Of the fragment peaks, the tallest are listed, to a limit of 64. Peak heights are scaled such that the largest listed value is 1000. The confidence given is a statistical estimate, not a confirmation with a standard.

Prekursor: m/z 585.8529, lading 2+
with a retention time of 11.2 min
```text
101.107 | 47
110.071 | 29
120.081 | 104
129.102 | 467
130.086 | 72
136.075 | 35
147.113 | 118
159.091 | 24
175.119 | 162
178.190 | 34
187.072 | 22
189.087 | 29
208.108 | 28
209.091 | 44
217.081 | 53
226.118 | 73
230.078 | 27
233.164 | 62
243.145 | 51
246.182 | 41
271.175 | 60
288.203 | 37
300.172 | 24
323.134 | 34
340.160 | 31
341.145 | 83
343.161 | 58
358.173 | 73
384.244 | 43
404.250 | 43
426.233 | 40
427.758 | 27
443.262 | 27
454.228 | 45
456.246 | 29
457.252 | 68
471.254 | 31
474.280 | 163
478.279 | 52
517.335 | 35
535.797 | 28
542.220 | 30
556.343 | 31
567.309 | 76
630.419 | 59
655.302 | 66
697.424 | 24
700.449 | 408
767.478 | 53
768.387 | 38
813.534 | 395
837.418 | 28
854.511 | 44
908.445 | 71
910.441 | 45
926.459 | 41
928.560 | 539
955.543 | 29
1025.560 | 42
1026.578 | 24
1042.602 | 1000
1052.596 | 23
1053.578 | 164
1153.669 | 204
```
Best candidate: KNDLIIWIR - 99%
Modified residues: none; Molecular formula: C55H91N15O13; Monoisotopic mass: 1169.6921 Da; Precursor error: -0.7 ppm; Intensity explained: 59%; Cleavages seen: 7 of 8; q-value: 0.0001; Neutral mass: 1169.691 Da; Order taken from the database: none
Annotated peaks: 101.11 [a1] | 159.09 [immonium W] | 175.12 [y1] | 226.12 [b2-NH3] | 230.08 [int ND] | 243.15 [b2] | 271.18 [y2-NH3] | 288.20 [y2] | 300.17 [int IW] | 340.16 [b3-H2O] | 341.15 [b3-NH3] | 343.16 [int NDL] | 358.17 [b3] | 443.26 [a4] | 454.23 [b4-NH3] | 456.25 [int NDLI] | 457.25 [y3-NH3] | 471.25 [b4] | 474.28 [y3] | 567.31 [b5-NH3] | 697.42 [b6] | 700.45 [y5] | 813.53 [y6] | 928.56 [y7] | 1042.60 [y8]

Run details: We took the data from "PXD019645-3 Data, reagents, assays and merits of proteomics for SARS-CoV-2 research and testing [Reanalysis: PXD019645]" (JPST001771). Conditions of this sample: material: cells. Proteins were subjected to digestion with trypsin. Data were collected on Orbitrap Fusion Lumos.